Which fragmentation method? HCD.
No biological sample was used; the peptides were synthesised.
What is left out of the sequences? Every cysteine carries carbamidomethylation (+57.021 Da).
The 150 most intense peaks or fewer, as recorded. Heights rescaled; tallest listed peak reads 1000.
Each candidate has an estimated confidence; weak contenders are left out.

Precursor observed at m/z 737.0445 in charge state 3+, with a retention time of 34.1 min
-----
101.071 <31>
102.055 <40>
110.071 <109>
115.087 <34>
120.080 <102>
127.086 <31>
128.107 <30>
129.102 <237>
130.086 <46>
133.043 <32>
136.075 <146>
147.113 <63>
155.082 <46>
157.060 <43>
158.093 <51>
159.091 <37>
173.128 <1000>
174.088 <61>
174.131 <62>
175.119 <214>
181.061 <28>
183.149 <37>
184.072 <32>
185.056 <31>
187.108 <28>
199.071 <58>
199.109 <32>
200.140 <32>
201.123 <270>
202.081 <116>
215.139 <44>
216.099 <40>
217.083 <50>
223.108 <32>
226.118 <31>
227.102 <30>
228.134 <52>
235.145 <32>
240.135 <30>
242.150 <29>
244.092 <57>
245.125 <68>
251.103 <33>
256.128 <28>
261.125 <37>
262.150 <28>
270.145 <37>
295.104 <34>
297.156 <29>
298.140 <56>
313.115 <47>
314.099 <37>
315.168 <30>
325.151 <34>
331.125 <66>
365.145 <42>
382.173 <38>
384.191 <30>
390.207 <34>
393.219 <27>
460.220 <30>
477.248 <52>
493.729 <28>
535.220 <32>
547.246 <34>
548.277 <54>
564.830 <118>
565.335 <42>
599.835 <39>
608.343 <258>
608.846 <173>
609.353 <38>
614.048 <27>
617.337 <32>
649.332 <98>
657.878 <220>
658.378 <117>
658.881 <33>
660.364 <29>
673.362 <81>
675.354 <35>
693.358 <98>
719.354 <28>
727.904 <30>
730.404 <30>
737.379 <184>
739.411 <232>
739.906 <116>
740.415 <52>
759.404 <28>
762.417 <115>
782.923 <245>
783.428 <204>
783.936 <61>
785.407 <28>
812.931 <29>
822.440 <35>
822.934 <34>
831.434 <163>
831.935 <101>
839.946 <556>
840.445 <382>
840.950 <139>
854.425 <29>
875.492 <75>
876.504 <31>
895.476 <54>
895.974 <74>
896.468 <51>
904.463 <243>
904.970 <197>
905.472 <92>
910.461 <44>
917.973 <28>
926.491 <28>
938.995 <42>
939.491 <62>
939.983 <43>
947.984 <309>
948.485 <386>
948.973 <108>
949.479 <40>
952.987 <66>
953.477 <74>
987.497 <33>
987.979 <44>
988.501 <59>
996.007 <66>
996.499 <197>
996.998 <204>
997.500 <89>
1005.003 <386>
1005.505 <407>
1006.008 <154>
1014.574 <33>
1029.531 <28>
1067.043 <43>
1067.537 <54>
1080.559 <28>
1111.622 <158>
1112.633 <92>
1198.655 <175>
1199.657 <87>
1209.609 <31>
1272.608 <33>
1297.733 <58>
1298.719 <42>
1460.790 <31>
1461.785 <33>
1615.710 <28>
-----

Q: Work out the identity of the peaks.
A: 101.071 immonium Q, 102.055 immonium E, 136.075 immonium Y, 158.093 y_1-NH3, 173.128 a_2, 174.088 internal-NS-CO, 174.131 a_2 isotope, 175.119 y_1, 184.072 internal-NS-H2O, 187.108 internal-VS, 199.071 internal-SE-H2O, 200.140 internal-LN-CO, 201.123 b_2, 202.081 internal-NS, 215.139 internal-LT, 216.099 internal-SQ, 217.083 internal-SE, 223.108 internal-SY-CO, 228.134 internal-LN, 244.092 internal-EN, 245.125 y_2-NH3, 251.103 internal-SY, 262.150 y_2, 297.156 b_3-H2O, 298.140 b_3-NH3, 313.115 internal-NSE-H2O, 315.168 b_3, 331.125 internal-NSE, 365.145 internal-NSY, 384.191 b_4-H2O, 390.207 y_3, 460.220 y_4-NH3, 477.248 y_4, 548.277 y_5, 564.830 y_10++, 565.335 y_10++ isotope, 599.835 y_11-NH3++, 608.343 y_11++, 608.846 y_11++ isotope, 609.353 y_11++ 2nd isotope, 649.332 y_6, 657.878 y_12++, 658.378 y_12++ isotope, 658.881 y_12++ 2nd isotope, 730.404 y_13-H2O++, 739.411 y_13++, 762.417 y_7, 782.923 y_14++, 783.428 y_14++ isotope, 783.936 y_14++ 2nd isotope, 831.434 b_15++, 831.935 b_15++ isotope, 839.946 y_15++, 840.445 y_15++ isotope, 840.950 y_15++ 2nd isotope, 875.492 y_8, 895.476 y_16-H2O++, 895.974 y_16-H2O++ isotope, 896.468 y_16-H2O++ 2nd isotope, 904.463 y_16++, 904.970 y_16++ isotope, 905.472 y_16++ 2nd isotope, 910.461 b_17++, 947.984 y_17++, 948.485 y_17++ isotope, 996.007 y_18-H2O++, 996.499 y_18-NH3++, 996.998 y_18-NH3++ isotope, 997.500 y_18-NH3++ 2nd isotope, 1005.003 y_18++, 1005.505 y_18++ isotope, 1006.008 y_18++ 2nd isotope, 1014.574 y_9-NH3, 1111.622 y_10-NH3, 1112.633 y_10-NH3 isotope, 1198.655 y_11-NH3, 1199.657 y_11-NH3 isotope, 1297.733 y_12-NH3, 1460.790 y_13-NH3, 1461.785 y_13-NH3 isotope

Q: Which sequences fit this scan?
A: {"SLNSENSYVSPRILTASQSR": "confident"}

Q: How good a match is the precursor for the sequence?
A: The calculated m/z is 737.0451, so the error is -0.8 ppm.

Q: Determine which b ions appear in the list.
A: b2, b3, b15 and b17.